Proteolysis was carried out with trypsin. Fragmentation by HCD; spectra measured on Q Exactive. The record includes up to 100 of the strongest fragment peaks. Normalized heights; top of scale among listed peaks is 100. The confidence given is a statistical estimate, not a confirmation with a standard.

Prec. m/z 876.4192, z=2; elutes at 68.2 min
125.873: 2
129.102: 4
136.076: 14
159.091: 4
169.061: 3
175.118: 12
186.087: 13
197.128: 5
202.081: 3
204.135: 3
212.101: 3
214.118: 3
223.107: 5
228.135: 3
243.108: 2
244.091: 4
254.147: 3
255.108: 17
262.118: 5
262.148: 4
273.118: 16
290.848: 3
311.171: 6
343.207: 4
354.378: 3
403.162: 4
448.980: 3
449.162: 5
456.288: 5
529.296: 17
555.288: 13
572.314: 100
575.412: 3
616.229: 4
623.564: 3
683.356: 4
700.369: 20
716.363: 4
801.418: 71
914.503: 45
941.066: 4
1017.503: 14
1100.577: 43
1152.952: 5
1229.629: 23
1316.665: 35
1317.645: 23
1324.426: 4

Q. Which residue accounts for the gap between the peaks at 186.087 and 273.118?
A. That is a gap of 87.031, so it matches serine (S) (residue mass 87.032).

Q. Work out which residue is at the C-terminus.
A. R (arginine).

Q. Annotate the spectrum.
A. 175.118 -> y_1; 262.148 -> y_2; 572.314 -> y_5; 700.369 -> y_6; 801.418 -> y_7; 914.503 -> y_8; 1100.577 -> y_9; 1229.629 -> y_10; 1316.665 -> y_11; 186.087 -> b_2; 273.118 -> b_3; 343.207 -> y_3-H2O; 555.288 -> y_5-NH3; 169.061 -> b_2-NH3; 255.108 -> b_3-H2O; 202.081 -> internal NS; 212.101 -> internal PN; 214.118 -> internal NV; 311.171 -> internal PNV; 403.162 -> internal SEW; 136.076 -> immonium Y; 159.091 -> immonium W

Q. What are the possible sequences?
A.
1) ANSYSEWITQPNVSR - 99%